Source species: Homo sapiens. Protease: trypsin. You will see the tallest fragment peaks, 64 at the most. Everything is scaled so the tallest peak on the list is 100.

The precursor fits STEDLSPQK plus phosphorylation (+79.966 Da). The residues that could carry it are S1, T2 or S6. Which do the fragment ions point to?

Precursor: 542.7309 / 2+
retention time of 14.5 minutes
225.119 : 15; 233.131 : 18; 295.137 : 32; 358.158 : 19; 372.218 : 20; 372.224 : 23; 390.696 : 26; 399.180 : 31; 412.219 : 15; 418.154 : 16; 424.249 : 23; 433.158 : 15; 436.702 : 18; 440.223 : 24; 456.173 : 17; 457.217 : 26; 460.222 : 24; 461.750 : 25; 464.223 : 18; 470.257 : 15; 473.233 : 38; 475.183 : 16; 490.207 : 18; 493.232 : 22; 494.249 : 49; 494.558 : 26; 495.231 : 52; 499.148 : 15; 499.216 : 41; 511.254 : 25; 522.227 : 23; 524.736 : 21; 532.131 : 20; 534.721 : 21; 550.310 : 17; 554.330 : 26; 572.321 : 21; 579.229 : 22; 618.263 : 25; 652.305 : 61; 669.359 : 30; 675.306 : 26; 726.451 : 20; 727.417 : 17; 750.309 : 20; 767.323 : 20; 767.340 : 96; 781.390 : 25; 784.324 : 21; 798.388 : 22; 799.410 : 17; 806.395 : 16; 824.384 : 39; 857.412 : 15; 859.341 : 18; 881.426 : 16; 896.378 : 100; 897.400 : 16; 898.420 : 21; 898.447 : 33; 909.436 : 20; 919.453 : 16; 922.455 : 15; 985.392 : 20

The modification resides on S6; written in full, STEDLS(ph)PQK. The modification must be on S6, not on T2, to fit y(5) at 652.305, y(6) at 767.340 and y(7) at 896.378. ion(s): y(5) at 652.305, y(6) at 767.340 and y(7) at 896.378 | fits: S6 | does not fit: S1.

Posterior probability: 0.99
Fragment assignments:
y(3): 372.224
b(4): 433.158
y(8)-H2O^2+: 490.207
y(8)^2+: 499.216
y(5)-H3PO4: 554.330
y(5): 652.305
y(6)-H3PO4: 669.359
y(6)-NH3: 750.309
y(6): 767.340
y(7)-H3PO4: 798.388
y(7): 896.378